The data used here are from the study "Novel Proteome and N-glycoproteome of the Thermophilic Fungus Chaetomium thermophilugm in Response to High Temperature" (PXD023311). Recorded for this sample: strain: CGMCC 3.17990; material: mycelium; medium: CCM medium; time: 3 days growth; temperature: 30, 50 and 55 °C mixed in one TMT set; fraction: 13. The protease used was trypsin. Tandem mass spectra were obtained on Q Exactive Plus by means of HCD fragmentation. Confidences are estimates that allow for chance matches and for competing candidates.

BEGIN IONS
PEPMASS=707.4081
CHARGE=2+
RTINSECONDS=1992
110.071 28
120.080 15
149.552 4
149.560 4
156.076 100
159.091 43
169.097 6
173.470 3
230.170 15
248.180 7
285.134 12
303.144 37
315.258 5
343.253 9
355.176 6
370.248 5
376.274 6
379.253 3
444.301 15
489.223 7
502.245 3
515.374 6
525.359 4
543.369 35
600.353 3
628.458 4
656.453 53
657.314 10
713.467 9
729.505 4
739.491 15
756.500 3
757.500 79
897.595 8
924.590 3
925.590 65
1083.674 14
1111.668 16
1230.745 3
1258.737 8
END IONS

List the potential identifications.
[TMT6plex]-LTVITPAWFH (0.99)

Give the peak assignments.
mz,ion
156.076,y1
303.144,y2
489.223,y3
657.314,y5
343.253,b1
444.301,b2
543.369,b3
656.453,b4
757.500,b5
925.590,b7
1111.668,b8
1258.737,b9
285.134,y2-H2O
525.359,b3-H2O
739.491,b5-H2O
315.258,a1
515.374,a3
628.458,a4
729.505,a5
897.595,a7
1083.674,a8
1230.745,a9
169.097,int PA
355.176,int PAW
502.245,int PAWF
110.071,Imm-H
120.080,Imm-F
159.091,Imm-W
230.170,cleaved tag